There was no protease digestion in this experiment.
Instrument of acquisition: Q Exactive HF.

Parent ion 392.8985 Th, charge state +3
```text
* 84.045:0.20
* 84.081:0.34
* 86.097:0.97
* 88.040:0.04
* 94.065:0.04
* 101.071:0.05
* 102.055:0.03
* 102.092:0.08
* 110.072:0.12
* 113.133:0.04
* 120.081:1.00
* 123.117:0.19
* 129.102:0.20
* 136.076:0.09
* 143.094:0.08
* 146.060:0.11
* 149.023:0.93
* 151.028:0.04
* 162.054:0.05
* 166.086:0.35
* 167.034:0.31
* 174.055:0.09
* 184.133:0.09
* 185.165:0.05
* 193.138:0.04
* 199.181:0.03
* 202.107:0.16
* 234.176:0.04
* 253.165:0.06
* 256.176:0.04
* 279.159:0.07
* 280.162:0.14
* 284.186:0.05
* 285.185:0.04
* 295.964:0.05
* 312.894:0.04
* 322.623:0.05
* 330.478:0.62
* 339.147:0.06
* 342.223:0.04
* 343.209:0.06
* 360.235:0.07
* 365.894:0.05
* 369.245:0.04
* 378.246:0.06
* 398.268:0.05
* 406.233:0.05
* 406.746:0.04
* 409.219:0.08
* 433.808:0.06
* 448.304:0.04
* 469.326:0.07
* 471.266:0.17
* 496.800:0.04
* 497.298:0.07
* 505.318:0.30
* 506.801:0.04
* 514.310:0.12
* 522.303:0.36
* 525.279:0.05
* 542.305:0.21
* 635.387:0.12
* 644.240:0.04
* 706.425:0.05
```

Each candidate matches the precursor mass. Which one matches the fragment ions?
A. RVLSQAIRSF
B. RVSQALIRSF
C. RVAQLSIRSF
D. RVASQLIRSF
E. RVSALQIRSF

B, namely RVSQALIRSF. How many b and y ions match? 4 for A, 9 for B, 4 for C, 6 for D and 5 for E.

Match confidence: 0.99
Fragment annotation:
y1: 166.086
y3: 409.219
y4: 522.303
y5: 635.387
y6: 706.425
b2: 256.176
b3: 343.209
b4: 471.266
b5: 542.305
b2-NH3++: 120.081
b5-NH3: 525.279
b9-H2O++: 497.298
a5: 514.310
Q-NH3 immonium: 84.045
L/I immonium: 86.097
Q immonium: 101.071